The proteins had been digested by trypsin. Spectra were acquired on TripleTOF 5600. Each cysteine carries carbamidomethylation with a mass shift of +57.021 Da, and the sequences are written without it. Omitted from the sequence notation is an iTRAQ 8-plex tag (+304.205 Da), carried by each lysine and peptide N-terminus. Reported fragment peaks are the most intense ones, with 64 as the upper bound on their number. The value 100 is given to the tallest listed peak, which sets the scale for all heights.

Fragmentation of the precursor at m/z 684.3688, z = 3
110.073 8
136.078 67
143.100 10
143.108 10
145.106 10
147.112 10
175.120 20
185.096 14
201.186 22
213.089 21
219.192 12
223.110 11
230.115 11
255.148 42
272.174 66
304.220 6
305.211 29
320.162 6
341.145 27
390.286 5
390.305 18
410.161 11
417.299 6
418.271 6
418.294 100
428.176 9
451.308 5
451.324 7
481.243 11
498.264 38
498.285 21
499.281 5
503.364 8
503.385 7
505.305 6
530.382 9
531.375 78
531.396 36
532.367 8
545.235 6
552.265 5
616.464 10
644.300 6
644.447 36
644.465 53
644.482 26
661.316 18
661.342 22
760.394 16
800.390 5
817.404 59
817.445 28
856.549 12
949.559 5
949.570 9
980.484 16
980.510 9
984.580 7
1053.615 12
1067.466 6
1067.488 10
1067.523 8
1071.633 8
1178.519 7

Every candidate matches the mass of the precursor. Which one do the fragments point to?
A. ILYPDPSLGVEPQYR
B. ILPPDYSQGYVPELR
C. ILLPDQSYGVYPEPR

C, that is, ILLPDQSYGVYPEPR.

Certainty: 99%
Peak assignments: 175.12 y(1)+; 272.17 y(2)+; 498.26 y(4)+; 661.34 y(5)+; 760.39 y(6)+; 817.40 y(7)+; 980.48 y(8)+; 1067.52 y(9)+; 418.29 b(1)+; 531.38 b(2)+; 644.47 b(3)+; 856.55 b(5)+; 1071.63 b(7)+; 255.15 y(2)-NH3+; 481.24 y(4)-NH3+; 644.30 y(5)-NH3+; 800.39 y(7)-NH3+; 1053.62 b(7)-H2O+; 390.31 a(1)+; 503.39 a(2)+; 616.46 a(3)+; 213.09 int PD; 320.16 int YGV; 341.15 int PDQ; 428.18 int PDQS; 136.08 immonium Y; 305.21 whole tag